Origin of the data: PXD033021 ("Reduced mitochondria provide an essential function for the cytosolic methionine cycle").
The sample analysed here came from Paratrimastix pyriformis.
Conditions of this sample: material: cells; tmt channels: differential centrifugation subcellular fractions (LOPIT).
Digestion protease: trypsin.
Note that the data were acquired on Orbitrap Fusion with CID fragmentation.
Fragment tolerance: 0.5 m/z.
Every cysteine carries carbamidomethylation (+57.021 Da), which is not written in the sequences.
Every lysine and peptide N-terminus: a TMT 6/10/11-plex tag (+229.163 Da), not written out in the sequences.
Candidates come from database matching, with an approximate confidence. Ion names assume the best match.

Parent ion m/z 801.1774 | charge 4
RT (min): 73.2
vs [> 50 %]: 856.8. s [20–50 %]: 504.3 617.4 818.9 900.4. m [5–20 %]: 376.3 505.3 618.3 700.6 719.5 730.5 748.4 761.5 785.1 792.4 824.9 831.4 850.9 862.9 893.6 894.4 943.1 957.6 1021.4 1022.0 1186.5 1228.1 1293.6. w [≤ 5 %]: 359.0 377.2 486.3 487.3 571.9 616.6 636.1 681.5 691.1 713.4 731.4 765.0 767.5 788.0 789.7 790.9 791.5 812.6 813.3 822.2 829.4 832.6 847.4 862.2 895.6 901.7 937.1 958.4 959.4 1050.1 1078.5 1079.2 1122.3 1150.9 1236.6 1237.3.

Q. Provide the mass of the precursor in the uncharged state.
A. It comes to 3200.680 Da, via (m/z − 1.00728) × 4.

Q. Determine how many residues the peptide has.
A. 23 amino acid residues.

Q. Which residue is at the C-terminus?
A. Lysine [K].

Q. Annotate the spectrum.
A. 376.3 = y(1), 504.3 = y(2), 617.4 = y(3), 730.5 = y(4), 831.4 = y(5), 893.6 = b(11)^2, 1050.1 = b(14)^2, 1078.5 = b(15)^2, 1236.6 = b(19)^2, 1293.6 = b(20)^2, 486.3 = y(2)-H2O, 487.3 = y(2)-NH3, 700.6 = b(8)^2 or y(12)-NH3^2, 957.6 = b(12)^2 or y(16)-H2O^2, 1228.1 = b(19)-NH3^2 or b(19)-H2O^2, 377.2 = y(1) 13C, 505.3 = y(2) 13C, 618.3 = y(3) 13C, 731.4 = y(4) 13C, 832.6 = y(5) 13C

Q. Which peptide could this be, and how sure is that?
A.
  EKPAEEQEEEQQQGGSGATLIQK (confidence 0.99)